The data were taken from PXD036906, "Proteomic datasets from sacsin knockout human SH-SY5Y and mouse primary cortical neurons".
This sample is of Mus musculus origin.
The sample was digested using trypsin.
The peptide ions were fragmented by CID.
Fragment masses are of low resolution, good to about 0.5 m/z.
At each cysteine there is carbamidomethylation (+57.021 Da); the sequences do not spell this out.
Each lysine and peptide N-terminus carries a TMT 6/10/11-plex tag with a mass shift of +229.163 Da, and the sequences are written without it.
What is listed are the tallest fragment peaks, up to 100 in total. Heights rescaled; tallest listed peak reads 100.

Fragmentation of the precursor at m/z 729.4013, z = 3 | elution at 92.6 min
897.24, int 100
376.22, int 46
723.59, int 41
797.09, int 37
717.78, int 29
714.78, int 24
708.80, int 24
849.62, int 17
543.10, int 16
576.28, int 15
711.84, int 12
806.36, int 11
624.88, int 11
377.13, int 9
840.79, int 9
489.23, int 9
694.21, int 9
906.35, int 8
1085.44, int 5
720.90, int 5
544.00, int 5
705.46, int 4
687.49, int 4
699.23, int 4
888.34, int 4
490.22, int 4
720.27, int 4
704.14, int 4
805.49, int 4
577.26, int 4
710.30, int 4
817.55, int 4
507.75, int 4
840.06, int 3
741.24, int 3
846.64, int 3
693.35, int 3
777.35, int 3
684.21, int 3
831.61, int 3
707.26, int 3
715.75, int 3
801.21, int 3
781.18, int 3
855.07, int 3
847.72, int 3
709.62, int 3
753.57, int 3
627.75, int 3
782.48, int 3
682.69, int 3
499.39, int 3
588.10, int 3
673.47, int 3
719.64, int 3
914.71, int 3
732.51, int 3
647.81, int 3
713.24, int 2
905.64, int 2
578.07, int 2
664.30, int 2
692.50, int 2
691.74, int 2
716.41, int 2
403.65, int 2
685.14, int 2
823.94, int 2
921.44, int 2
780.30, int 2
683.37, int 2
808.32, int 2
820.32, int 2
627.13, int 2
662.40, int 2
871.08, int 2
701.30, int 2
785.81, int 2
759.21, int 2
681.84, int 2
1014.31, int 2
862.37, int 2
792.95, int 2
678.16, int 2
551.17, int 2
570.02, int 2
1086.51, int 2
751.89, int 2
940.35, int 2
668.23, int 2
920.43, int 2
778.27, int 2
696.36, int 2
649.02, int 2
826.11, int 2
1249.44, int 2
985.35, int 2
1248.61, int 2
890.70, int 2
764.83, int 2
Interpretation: WTAPESLAYNTFSIK
Posterior probability: 0.99
Mods: only the fixed ones
Chemical formula: C97[13C]8H158N20[15N]2O28
Calculated mass: 2185.1825 Da
Share of listed intensity explained: 45%
Bond coverage: 5 of 14
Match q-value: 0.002
Observed mass: 2185.182 Da
Stretches of unproven order: W1-A8, N10-F12
Fragment ions: 376.22 y1; 377.13 y1 13C; 489.23 y2; 543.10 b8^2; 576.28 y3; 577.26 y3 13C; 624.88 b9^2; 797.09 b12-18^2; 806.36 y5-18 or b12^2; 840.79 b13-18^2 or b13-17^2; 849.62 b13^2; 897.24 b14-18^2; 921.44 y6-17; 1085.44 b8; 1086.51 b8 13C